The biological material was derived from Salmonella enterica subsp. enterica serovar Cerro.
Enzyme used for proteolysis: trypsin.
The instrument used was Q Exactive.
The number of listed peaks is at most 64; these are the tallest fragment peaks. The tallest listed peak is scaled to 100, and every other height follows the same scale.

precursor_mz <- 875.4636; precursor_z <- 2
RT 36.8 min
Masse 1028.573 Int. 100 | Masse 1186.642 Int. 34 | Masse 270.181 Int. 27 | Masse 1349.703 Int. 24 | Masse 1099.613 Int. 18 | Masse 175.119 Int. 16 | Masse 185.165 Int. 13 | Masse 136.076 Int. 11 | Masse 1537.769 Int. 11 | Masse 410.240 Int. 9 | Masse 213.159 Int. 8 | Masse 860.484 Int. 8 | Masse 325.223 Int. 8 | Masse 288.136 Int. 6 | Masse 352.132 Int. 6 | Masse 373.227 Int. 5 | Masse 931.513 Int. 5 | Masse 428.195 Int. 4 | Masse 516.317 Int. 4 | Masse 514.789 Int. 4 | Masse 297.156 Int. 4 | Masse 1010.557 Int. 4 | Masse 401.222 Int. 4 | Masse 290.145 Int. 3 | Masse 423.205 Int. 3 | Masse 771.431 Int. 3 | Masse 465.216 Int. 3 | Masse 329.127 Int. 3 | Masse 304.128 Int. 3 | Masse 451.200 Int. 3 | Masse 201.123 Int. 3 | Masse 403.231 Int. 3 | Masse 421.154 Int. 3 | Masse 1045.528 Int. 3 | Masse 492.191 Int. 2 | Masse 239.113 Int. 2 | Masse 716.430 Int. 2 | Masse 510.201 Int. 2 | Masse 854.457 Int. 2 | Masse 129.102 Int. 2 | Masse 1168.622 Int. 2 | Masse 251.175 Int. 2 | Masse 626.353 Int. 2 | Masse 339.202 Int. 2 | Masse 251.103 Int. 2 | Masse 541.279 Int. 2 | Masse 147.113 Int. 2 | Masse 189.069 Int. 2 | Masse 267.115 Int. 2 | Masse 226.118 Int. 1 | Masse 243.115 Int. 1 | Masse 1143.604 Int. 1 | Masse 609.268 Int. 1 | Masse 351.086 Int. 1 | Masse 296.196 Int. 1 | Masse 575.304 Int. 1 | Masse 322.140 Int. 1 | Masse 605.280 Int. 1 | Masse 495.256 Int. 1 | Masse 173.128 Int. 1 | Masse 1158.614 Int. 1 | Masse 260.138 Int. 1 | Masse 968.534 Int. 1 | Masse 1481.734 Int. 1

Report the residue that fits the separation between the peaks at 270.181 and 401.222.
Spacing 131.041 -> methionine (M), residue mass 131.040.

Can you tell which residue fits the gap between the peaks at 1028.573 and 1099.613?
A difference of 71.040 is observed; it matches alanine (A), residue mass 71.037.

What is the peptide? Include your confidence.
IVGMYSAPAGSTVLIDR
Match confidence: very strong

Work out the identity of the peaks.
136.076 Y immonium, 173.128 int. TV-CO, 175.119 y1+, 185.165 a2+, 189.069 int. GM, 201.123 int. TV, 213.159 b2+, 226.118 int. PAG, 251.103 int. YS, 270.181 b3+, 288.136 int. VGM, 290.145 y2+, 297.156 int. APAG, 304.128 int. YSA-H2O, 322.140 int. YSA, 352.132 int. GMY, 373.227 a4+, 401.222 b4+, 403.231 y3+, 451.200 int. VGMY, 514.789 y10++, 516.317 y4+, 716.430 y6+, 860.484 y8+, 931.513 y9+, 1010.557 y10-H2O+, 1028.573 y10+, 1099.613 y11+, 1168.622 y12-H2O+, 1186.642 y12+, 1349.703 y13+, 1537.769 y15+

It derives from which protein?
Inducible lysine decarboxylase (cadA, P0A1Z0, Salmonella typhimurium), residues 226 to 242 (shared; other genes: 12).

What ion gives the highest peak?
The ion at m/z 1028.573 is y10+, corresponding to the last 10 residues (PAGSTVLIDR), charge 1+.

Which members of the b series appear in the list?
b2, b3 and b4.